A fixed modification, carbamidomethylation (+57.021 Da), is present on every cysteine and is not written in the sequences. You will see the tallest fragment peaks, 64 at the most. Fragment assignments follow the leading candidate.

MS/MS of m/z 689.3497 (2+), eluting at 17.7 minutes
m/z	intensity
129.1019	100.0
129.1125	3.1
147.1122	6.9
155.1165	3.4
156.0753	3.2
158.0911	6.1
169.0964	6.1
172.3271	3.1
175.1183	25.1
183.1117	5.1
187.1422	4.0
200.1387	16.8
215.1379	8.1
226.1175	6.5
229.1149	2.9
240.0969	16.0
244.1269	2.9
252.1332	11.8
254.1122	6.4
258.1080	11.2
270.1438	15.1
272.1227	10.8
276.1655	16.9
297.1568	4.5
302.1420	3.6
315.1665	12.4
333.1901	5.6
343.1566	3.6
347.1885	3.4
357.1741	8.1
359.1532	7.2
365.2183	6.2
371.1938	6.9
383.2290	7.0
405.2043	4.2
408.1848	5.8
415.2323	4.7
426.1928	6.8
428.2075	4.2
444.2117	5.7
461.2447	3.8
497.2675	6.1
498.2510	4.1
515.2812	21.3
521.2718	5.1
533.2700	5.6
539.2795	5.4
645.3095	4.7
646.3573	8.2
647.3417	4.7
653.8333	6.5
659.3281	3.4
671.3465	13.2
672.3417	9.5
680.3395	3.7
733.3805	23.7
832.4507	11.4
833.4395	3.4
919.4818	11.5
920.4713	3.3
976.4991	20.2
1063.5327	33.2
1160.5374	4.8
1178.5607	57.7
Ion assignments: y(1) +R = 175.1183, y(2) +T = 276.1655, y(3) +E = 405.2043, y(4) +Q = 533.2700, y(6) +SL = 733.3805, y(7) +V = 832.4507, y(8) +S = 919.4818, y(9) +G = 976.4991, y(10) +S = 1063.5327, y(11) +D = 1178.5607, y(12)++ +K = 653.8333, b(2) +AK = 200.1387, b(3) +D = 315.1665, y(1)-NH3 = 158.0911, b(2)-NH3 = 183.1117, b(3)-H2O = 297.1568, p-H2O++ = 680.3395, internal QE-H2O = 240.0969, internal KD = 244.1269, internal QE = 258.1080, internal QET = 359.1532, internal LQE = 371.1938, immonium R = 129.1125
Candidate: AKDSGSVSLQETR
Posterior probability: 0.99
Close rivals: none found
PTMs: none | Chemical formula: C55H96N18O23 | Calculated monoisotopic mass: 1376.6896 Da | Intensity explained: 47% | Cleavages seen: 11 of 12 | Measured neutral mass: 1376.685 Da | Order taken from the database: S8-L9

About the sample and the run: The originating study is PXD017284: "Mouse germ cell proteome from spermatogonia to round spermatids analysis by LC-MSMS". Origin (species): Mus musculus. The digest was prepared with trypsin. Which instrument and fragmentation? Q Exactive HF and HCD.